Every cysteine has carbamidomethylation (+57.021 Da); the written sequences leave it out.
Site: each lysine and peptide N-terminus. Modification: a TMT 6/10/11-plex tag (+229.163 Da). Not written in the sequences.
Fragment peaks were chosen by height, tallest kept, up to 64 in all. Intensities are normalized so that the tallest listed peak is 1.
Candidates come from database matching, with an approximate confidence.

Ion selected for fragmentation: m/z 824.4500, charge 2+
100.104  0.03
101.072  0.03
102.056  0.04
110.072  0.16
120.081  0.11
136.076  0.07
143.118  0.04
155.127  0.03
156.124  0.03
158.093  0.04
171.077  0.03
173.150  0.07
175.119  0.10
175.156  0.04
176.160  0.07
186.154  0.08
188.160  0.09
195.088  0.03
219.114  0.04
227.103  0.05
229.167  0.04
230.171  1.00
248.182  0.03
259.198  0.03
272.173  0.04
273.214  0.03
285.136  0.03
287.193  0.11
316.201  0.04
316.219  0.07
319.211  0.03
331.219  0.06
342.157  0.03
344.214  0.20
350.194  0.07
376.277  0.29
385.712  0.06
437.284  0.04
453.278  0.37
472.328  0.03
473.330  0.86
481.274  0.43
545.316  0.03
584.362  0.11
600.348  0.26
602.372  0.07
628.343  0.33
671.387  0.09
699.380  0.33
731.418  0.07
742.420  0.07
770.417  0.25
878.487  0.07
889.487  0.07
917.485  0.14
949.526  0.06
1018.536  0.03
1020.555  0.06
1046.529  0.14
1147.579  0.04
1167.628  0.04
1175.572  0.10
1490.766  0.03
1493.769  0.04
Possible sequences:
1) GGHFAAFEEPK | almost certain
Molecular formula: C71[13C]8H116N16[15N]2O20
Share of listed intensity explained: 84%
Bond coverage: 10 of 10
Protein match: Epoxide hydrolase 1 (Ephx1, Q9D379)
Taxon: Mus musculus
Residues whose order the peaks leave open: none
Explained peaks: 102.056 [E immonium]; 110.072 [H immonium]; 120.081 [F immonium]; 195.088 [GH internal]; 219.114 [FA internal]; 227.103 [EP internal]; 230.171 [whole tag]; 259.198 [a1]; 285.136 [HF internal]; 287.193 [b1]; 316.219 [a2]; 342.157 [GHF internal]; 344.214 [b2]; 350.194 [b5 2+]; 376.277 [y1]; 385.712 [b6 2+]; 453.278 [a3]; 473.330 [y2]; 481.274 [b3]; 584.362 [y3-H2O]; 600.348 [a4]; 602.372 [y3]; 628.343 [b4]; 671.387 [a5]; 699.380 [b5]; 731.418 [y4]; 742.420 [a6]; 770.417 [b6]; 878.487 [y5]; 889.487 [a7]; 917.485 [b7]; 949.526 [y6]; 1018.536 [a8]; 1020.555 [y7]; 1046.529 [b8]; 1147.579 [a9]; 1167.628 [y8]; 1175.572 [b9]

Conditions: Source organism: Mus musculus. Sample conditions: material: skeletal muscle. For digestion, trypsin was used. The data come from Q Exactive HF.